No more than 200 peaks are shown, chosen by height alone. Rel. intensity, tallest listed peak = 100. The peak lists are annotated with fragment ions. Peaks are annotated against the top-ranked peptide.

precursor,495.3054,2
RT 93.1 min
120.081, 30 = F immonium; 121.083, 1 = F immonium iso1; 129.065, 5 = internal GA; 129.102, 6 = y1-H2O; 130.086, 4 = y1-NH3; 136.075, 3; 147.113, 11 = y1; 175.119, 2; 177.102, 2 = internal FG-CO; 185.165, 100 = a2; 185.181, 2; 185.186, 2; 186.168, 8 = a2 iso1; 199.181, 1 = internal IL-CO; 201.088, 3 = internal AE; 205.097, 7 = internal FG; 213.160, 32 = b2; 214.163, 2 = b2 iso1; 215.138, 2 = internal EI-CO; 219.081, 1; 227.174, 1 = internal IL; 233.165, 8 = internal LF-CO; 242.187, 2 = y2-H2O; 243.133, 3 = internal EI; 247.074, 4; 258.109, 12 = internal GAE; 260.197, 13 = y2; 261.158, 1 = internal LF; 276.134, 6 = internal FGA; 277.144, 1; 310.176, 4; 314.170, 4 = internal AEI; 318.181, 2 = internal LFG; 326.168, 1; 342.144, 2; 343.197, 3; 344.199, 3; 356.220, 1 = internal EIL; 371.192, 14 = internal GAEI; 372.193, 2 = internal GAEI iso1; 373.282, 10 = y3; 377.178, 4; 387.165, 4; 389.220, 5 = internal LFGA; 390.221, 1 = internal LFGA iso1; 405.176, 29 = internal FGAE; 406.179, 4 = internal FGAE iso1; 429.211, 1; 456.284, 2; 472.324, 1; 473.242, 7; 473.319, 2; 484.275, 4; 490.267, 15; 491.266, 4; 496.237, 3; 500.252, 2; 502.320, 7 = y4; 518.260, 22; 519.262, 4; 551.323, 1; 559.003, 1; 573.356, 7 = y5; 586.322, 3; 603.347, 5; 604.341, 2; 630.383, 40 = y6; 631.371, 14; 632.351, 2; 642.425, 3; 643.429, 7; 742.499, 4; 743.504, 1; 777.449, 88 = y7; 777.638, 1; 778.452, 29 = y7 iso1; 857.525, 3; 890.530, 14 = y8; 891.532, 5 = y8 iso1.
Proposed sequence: VLFGAEILK
Match probability: 0.99
Mods: none | Share of listed intensity explained: 78% | Backbone bonds with an ion: 8 of 8 | From protein: Transaldolase (TALDO1, P37837) | Peptide ends: one end was not made by the enzyme | Order taken from the database: none

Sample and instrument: Species of origin: Homo sapiens. Experimental condition: material: L-PRF conditioned medium; extract: conditioned medium, 3 kDa ultrafiltration. Digestion enzyme: trypsin. MS/MS on LTQ Orbitrap Elite, fragmentation by HCD.